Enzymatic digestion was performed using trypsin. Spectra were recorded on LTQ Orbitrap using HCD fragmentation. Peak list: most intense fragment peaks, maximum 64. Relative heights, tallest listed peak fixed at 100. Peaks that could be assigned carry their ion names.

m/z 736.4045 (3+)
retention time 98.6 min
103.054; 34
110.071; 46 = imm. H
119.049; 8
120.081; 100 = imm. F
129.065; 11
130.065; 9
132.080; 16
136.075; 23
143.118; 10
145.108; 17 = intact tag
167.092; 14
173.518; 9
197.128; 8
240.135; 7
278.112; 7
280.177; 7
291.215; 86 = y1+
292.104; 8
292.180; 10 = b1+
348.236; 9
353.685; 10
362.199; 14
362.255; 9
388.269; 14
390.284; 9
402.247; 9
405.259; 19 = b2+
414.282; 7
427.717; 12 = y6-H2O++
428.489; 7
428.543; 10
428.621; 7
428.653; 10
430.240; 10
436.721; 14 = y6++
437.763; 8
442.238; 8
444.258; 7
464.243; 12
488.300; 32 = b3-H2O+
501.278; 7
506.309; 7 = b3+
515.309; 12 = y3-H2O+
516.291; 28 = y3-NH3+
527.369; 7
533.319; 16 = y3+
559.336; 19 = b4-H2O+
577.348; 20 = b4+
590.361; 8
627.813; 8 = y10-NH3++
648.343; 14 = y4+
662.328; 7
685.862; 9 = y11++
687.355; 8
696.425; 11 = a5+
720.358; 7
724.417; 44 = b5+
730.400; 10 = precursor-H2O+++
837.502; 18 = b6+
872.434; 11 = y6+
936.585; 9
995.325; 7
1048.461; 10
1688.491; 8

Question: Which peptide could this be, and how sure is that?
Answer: [+144.1021]-FLTAFLVQISAHSDQNK[+144.1021] 0.99

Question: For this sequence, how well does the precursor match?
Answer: Error in ppm: -3.3 (calculated m/z 736.4069).